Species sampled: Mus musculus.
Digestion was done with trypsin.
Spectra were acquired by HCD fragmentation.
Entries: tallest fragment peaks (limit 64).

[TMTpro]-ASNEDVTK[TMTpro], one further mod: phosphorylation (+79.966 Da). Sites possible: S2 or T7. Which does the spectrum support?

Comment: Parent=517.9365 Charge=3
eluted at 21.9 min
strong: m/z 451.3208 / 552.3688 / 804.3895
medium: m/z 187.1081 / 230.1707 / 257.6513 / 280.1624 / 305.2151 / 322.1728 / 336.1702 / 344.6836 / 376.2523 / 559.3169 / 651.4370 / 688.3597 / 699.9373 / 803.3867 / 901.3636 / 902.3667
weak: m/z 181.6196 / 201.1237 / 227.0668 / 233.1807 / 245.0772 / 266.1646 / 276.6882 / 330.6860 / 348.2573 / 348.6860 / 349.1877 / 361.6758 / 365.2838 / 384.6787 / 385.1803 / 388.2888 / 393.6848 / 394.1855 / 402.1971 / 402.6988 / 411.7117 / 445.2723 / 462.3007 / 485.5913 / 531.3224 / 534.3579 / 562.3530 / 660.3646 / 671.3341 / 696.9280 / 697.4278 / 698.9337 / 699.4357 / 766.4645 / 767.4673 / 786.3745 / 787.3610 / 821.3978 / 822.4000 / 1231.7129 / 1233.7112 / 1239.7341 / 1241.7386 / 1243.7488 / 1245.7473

S2 bears the modification, and the peptide is [TMTpro]-AS[Phospho]NEDVTK[TMTpro]. The modification must be on S2, not on T7, to fit y2 at 552.3688, y3 at 651.4370 and b5 at 901.3636.

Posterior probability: 0.99
Annotation:
| m/z | ion |
|---|---|
| 201.1237 | internal-VT |
| 227.0668 | internal-ED-H2O |
| 245.0772 | internal-ED |
| 276.6882 | y2^2 |
| 305.2151 | intact tag |
| 348.2573 | a1 |
| 376.2523 | b1 |
| 445.2723 | b2-H3PO4 |
| 451.3208 | y1 |
| 534.3579 | y2-H2O |
| 552.3688 | y2 |
| 559.3169 | b3-H3PO4 |
| 651.4370 | y3 |
| 688.3597 | b4-H3PO4 |
| 766.4645 | y4 |
| 803.3867 | b5-H3PO4 |
| 901.3636 | b5 |